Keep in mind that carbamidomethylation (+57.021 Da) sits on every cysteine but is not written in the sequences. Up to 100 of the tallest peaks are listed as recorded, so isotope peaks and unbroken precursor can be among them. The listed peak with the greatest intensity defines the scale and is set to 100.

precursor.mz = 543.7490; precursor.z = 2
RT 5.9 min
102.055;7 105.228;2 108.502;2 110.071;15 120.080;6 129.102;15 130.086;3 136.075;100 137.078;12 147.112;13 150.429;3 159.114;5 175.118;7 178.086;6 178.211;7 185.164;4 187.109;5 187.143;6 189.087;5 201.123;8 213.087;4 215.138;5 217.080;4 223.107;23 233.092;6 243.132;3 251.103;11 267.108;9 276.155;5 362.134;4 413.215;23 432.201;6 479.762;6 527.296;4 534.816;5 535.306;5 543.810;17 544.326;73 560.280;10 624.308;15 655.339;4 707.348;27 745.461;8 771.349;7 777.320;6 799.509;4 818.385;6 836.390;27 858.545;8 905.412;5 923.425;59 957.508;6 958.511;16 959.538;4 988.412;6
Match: YSEFFHEK 99%
Mods: none
Chemical formula: C52H67N11O15
Error: +1.5 ppm
Intensity explained: 60%
Neutral mass: 1085.483 Da
What each peak is: imm(E) = 102.055, imm(H) = 110.071, imm(F) = 120.080, y1-H2O+ = 129.102, y1-NH3+ = 130.086, imm(Y) = 136.075, imm(Y) M+1 = 137.078, y1+ = 147.112, internal SE-CO = 189.087, internal SE = 217.080, a2+ = 223.107, b2-H2O+ = 233.092, b2+ = 251.103, internal HE = 267.108, y2+ = 276.155, b3-H2O+ = 362.134, y3+ = 413.215, internal FFH = 432.201, y4+ = 560.280, y5+ = 707.348, y6-H2O+ = 818.385, y6+ = 836.390, y7-H2O+ = 905.412, y7+ = 923.425

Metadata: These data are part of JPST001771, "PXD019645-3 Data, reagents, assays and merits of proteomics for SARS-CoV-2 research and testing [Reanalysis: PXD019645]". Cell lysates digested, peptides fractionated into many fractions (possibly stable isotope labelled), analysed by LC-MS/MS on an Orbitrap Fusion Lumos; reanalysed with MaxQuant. Experimental condition: material: cells. Digestion: trypsin. Spectra from Orbitrap Fusion Lumos.